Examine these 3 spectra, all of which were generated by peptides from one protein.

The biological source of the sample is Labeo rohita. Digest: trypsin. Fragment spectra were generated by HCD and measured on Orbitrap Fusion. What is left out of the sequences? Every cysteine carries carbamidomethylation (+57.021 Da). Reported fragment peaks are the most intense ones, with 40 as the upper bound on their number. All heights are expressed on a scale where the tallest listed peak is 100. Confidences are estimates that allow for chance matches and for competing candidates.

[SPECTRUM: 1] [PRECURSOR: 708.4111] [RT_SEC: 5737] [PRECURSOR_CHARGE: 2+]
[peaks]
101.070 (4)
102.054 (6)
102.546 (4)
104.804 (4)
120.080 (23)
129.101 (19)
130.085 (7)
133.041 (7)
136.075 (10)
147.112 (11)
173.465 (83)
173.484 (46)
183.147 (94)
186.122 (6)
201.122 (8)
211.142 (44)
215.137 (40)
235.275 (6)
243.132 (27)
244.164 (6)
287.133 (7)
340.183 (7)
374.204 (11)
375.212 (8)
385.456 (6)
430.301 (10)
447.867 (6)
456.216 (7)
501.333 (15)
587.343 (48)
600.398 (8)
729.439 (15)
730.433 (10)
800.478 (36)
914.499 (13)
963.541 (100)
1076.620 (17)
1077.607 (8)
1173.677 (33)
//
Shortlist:
1. LEPIYAEVAGLLK | firm
Fragment matches:
m/z 147.112: y1+
m/z 430.301: y4+
m/z 501.333: y5+
m/z 600.398: y6+
m/z 729.439: y7+
m/z 800.478: y8+
m/z 963.541: y9+
m/z 1076.620: y10+
m/z 1173.677: y11+
m/z 587.343: y11++
m/z 243.132: b2+
m/z 340.183: b3+
m/z 129.101: y1-H2O+
m/z 130.085: y1-NH3+
m/z 215.137: a2+
m/z 183.147: internal PI-CO
m/z 211.142: internal PI
m/z 374.204: internal PIY
m/z 102.054: immonium E
m/z 136.075: immonium Y

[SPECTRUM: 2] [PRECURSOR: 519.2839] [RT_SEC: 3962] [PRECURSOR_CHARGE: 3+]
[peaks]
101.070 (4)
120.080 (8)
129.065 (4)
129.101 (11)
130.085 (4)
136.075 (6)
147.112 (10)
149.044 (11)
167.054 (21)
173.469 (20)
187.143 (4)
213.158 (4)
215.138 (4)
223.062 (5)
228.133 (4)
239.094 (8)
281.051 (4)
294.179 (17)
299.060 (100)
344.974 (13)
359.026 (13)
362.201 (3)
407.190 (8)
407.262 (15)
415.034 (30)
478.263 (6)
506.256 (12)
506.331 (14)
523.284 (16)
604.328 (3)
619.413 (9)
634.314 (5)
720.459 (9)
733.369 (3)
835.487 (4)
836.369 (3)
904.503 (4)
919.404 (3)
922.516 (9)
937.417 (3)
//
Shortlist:
1. KYDVQSDTLVLFK | firm
Fragment matches:
m/z 147.112: y1+
m/z 294.179: y2+
m/z 407.262: y3+
m/z 506.331: y4+
m/z 619.413: y5+
m/z 720.459: y6+
m/z 835.487: y7+
m/z 922.516: y8+
m/z 407.190: b3+
m/z 506.256: b4+
m/z 634.314: b5+
m/z 836.369: b7+
m/z 937.417: b8+
m/z 129.101: y1-H2O+
m/z 130.085: y1-NH3+
m/z 904.503: y8-H2O+
m/z 919.404: b8-H2O+
m/z 478.263: a4+
m/z 101.070: immonium Q
m/z 120.080: immonium F
m/z 136.075: immonium Y

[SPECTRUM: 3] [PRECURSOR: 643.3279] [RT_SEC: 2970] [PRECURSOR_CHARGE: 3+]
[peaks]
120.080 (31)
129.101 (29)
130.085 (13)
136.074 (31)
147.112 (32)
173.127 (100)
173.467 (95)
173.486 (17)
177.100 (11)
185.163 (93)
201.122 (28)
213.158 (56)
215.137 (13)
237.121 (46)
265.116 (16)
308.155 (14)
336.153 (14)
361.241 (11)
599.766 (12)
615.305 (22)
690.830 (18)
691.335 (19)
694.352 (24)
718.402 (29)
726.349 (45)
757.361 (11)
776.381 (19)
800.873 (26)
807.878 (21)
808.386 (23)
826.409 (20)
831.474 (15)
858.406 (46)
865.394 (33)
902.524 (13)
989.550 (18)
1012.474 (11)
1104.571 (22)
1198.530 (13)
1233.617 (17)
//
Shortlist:
1. VLTYAM(+15.99)EDSAINKDTLK | firm
Fragment matches:
m/z 147.112: y1+
m/z 361.241: y3+
m/z 718.402: y6+
m/z 831.474: y7+
m/z 902.524: y8+
m/z 989.550: y9+
m/z 1104.571: y10+
m/z 1233.617: y11+
m/z 690.830: y12++
m/z 726.349: y13++
m/z 807.878: y14++
m/z 858.406: y15++
m/z 213.158: b2+
m/z 129.101: y1-H2O+
m/z 130.085: y1-NH3+
m/z 694.352: y13-CH4SO++
m/z 826.409: y15-CH4SO++
m/z 185.163: a2+
m/z 215.137: internal LT
m/z 237.121: internal TY-CO
m/z 265.116: internal TY
m/z 336.153: internal TYA
m/z 136.074: immonium Y
m/z 691.335: y12++ 13C
m/z 808.386: y14++ 13C

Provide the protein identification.
Protein disulfide-isomerase (H4Q32_005533, A0ABQ8N100).

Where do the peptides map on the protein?
LEPIYAEVAGLLK (99-111), KYDVQSDTLVLFK (235-247), VLTYAMEDSAINKDTLK (367-383).

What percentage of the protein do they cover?
Sequence coverage is 7% (43 of 587 residues).